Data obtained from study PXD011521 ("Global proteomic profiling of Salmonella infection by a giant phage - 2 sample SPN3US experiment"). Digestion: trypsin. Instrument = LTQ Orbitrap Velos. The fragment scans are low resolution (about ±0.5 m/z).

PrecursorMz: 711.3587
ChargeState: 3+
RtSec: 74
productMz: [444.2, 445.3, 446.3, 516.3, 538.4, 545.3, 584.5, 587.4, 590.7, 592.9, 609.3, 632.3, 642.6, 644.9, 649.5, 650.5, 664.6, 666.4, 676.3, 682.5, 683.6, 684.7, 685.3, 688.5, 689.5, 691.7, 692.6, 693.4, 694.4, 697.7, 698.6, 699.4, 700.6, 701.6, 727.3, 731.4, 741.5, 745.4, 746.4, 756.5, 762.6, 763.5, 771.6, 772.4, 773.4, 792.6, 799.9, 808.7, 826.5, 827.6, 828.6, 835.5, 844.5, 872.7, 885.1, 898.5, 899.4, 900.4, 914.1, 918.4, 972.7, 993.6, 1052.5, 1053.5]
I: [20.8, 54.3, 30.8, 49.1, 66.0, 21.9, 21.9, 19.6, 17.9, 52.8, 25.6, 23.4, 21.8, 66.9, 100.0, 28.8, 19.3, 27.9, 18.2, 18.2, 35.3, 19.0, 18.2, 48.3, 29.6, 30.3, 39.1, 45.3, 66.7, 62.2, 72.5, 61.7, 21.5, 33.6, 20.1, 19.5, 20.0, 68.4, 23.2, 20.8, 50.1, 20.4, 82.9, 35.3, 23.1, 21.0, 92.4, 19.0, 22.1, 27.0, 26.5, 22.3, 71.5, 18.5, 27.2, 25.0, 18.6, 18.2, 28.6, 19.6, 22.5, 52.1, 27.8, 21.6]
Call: SGE(+14.02)TEDATIADLAVGTAAGQIK - less likely; SGETE(+14.02)DATIADLAVGTAAGQIK - less likely
The doubt is over which residue is modified.
Peak labels (best match): 445.3 = y4; 516.3 = y5; 587.4 = y6; 609.3 = b12²⁺; 644.9 = b13²⁺; 664.6 = y14²⁺; 676.3 = a7; 685.3 = b14-H2O²⁺; 688.5 = y7; 694.4 = b14²⁺; 745.4 = y8; 746.4 = y8+i; 826.5 = y9-H2O; 835.5 = b18-H2O²⁺; 844.5 = y9; 872.7 = y18²⁺; 898.5 = y10-NH3; 918.4 = b9; 993.6 = b21²⁺